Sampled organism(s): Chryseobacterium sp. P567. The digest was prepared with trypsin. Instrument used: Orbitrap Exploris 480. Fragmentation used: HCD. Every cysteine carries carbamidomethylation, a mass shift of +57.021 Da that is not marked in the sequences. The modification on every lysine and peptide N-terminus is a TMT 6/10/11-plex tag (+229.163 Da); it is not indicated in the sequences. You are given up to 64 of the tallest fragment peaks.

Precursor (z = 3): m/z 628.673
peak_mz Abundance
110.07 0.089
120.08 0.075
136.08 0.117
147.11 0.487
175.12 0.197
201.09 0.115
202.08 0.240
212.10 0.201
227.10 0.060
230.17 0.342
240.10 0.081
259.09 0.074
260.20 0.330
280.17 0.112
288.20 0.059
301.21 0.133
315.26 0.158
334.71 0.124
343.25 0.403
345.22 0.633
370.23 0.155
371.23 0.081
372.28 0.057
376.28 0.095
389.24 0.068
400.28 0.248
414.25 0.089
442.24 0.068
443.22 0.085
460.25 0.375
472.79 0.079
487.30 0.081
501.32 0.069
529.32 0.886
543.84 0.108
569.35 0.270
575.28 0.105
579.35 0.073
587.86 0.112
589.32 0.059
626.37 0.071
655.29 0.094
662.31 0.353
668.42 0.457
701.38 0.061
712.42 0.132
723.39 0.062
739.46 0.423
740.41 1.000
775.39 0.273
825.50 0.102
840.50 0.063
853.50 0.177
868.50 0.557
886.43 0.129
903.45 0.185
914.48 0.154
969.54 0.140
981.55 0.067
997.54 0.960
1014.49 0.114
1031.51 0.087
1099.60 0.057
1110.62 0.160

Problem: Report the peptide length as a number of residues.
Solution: Peptide length = 15 residues.

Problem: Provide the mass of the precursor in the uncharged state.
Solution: A neutral mass of 1882.997 Da follows from (m/z − 1.00728) × 3.

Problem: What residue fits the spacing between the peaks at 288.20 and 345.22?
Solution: The separation is 57.02, consistent with glycine (G) at residue mass 57.02.

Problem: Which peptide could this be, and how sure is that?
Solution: AVEPNIQQLSDDGLR
Estimated confidence: 99%

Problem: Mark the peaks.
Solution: 175.12 [y1]; 212.10 [internal PN]; 227.10 [internal EP]; 230.17 [intact tag]; 288.20 [y2]; 301.21 [b1]; 345.22 [y3]; 372.28 [a2]; 400.28 [b2]; 442.24 [y4-H2O]; 443.22 [y4-NH3]; 460.25 [y4]; 501.32 [a3]; 529.32 [b3]; 575.28 [y5]; 626.37 [b4]; 662.31 [y6]; 712.42 [a5]; 723.39 [b5-NH3]; 740.41 [b5]; 775.39 [y7]; 825.50 [a6]; 853.50 [b6]; 886.43 [y8-NH3]; 903.45 [y8]; 981.55 [b7]; 1014.49 [y9-NH3]; 1031.51 [y9]

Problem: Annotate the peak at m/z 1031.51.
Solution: What appears at m/z 1031.51 is y9, namely the last 9 residues (QQLSDDGLR), charge 1+.

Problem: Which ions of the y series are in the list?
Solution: y1, y2, y3, y4, y5, y6, y7, y8 and y9.